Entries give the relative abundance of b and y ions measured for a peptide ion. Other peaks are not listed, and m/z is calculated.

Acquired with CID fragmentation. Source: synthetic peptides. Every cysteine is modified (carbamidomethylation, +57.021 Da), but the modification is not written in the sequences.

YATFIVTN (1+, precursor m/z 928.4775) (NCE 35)
- 333.177 (244) [y3],
- 336.155 (366) [b3],
- 446.261 (732) [y4],
- 483.224 (975) [b4],
- 593.329 (610) [y5],
- 596.308 (6342) [b5],
- 694.377 (1219) [y6],
- 695.376 (9999) [b6],
- 765.414 (610) [y7],
- 796.424 (4511) [b7]

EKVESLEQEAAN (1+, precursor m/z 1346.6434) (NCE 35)
- 573.288 (100) [b5],
- 661.279 (200) [y6],
- 686.372 (400) [b6],
- 774.363 (200) [y7],
- 815.415 (1400) [b7],
- 861.395 (300) [y8],
- 943.473 (1300) [b8],
- 990.437 (200) [y9],
- 1072.516 (2900) [b9],
- 1089.506 (400) [y10],
- 1143.553 (3999) [b10],
- 1214.590 (9999) [b11],
- 1217.601 (500) [y11]

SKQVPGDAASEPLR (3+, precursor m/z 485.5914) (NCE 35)
- 175.119 (300) [y1],
- 193.132 (300) [y3²⁺],
- 216.134 (500) [b2],
- 257.653 (200) [y4²⁺],
- 270.661 (600) [b5²⁺],
- 288.203 (100) [y2],
- 301.169 (1300) [y5²⁺],
- 336.687 (1500) [y6²⁺],
- 344.193 (200) [b3],
- 356.685 (2400) [b7²⁺],
- 372.206 (500) [y7²⁺],
- 385.256 (7299) [y3],
- 392.203 (3899) [b8²⁺],
- 427.722 (9999) [b9²⁺],
- 429.719 (200) [y8²⁺],
- 443.261 (5497) [b4],
- 458.230 (200) [y9²⁺],
- 471.238 (3100) [b10²⁺],
- 506.757 (7099) [y10²⁺],
- 514.298 (3200) [y4],
- 535.759 (5297) [b11²⁺],
- 540.314 (200) [b5],
- 556.291 (400) [y11²⁺],
- 584.286 (200) [b12²⁺],
- 597.336 (200) [b6],
- 601.330 (9901) [y5],
- 620.320 (300) [y12²⁺],
- 640.828 (200) [b13²⁺],
- 672.367 (2400) [y6],
- 684.367 (100) [y13²⁺],
- 712.362 (1000) [b7],
- 743.405 (400) [y7],
- 783.400 (1300) [b8],
- 854.437 (1000) [b9]

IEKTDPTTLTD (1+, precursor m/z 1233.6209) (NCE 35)
- 449.224 (227) [y4],
- 472.277 (454) [b4],
- 587.304 (3408) [b5],
- 647.325 (9999) [y6],
- 762.352 (1136) [y7],
- 785.404 (909) [b7],
- 886.452 (1817) [b8],
- 991.494 (1363) [y9],
- 999.536 (3181) [b9],
- 1100.583 (2273) [b10]

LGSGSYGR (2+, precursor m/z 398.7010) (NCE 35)
- 171.113 (3750) [b2],
- 175.119 (695) [y1],
- 232.140 (1250) [y2],
- 241.622 (417) [y4²⁺],
- 258.145 (2084) [b3],
- 270.132 (1389) [y5²⁺],
- 313.648 (2500) [y6²⁺],
- 315.166 (833) [b4],
- 342.159 (1666) [y7²⁺],
- 482.236 (3193) [y4],
- 539.257 (4306) [y5],
- 565.262 (278) [b6],
- 622.283 (139) [b7],
- 626.289 (9999) [y6],
- 683.311 (4443) [y7]

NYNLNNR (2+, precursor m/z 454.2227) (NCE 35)
- 175.119 (1666) [y1],
- 278.114 (3610) [b2],
- 289.162 (1111) [y2],
- 315.670 (278) [y5²⁺],
- 392.156 (3889) [b3],
- 397.201 (3889) [y6²⁺],
- 403.205 (6386) [y3],
- 505.241 (3056) [b4],
- 516.289 (5556) [y4],
- 619.283 (555) [b5],
- 630.332 (9999) [y5],
- 733.326 (555) [b6],
- 793.395 (555) [y6]

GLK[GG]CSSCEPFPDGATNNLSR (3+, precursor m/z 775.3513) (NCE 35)
- 245.143 (100) [y4²⁺],
- 262.151 (400) [y2],
- 374.176 (1000) [b6²⁺],
- 375.235 (300) [y3],
- 413.251 (1100) [b3],
- 416.717 (200) [y8²⁺],
- 454.192 (100) [b7²⁺],
- 474.231 (200) [y9²⁺],
- 489.278 (400) [y4],
- 518.713 (400) [b8²⁺],
- 522.757 (9999) [y10²⁺],
- 567.239 (600) [b9²⁺],
- 573.281 (1000) [b4],
- 596.291 (600) [y11²⁺],
- 603.321 (1000) [y5],
- 640.774 (2300) [b10²⁺],
- 644.818 (3401) [y12²⁺],
- 660.313 (600) [b5],
- 689.300 (500) [b11²⁺],
- 704.369 (2400) [y6],
- 709.339 (1400) [y13²⁺],
- 747.345 (1500) [b6],
- 789.354 (300) [y14²⁺],
- 810.843 (700) [b14²⁺],
- 832.427 (2700) [y8],
- 861.367 (300) [b15²⁺],
- 876.386 (1000) [y16²⁺],
- 907.376 (900) [b7],
- 918.388 (200) [b16²⁺],
- 947.454 (1500) [y9],
- 956.402 (1999) [y17²⁺],
- 975.409 (200) [b17²⁺],
- 1031.952 (700) [b18²⁺],
- 1036.419 (2500) [b8],
- 1044.507 (6801) [y10],
- 1075.468 (300) [b19²⁺],
- 1077.471 (1000) [y18²⁺],
- 1133.471 (100) [b9],
- 1191.575 (300) [y11],
- 1280.540 (4199) [b10],
- 1288.628 (500) [y12]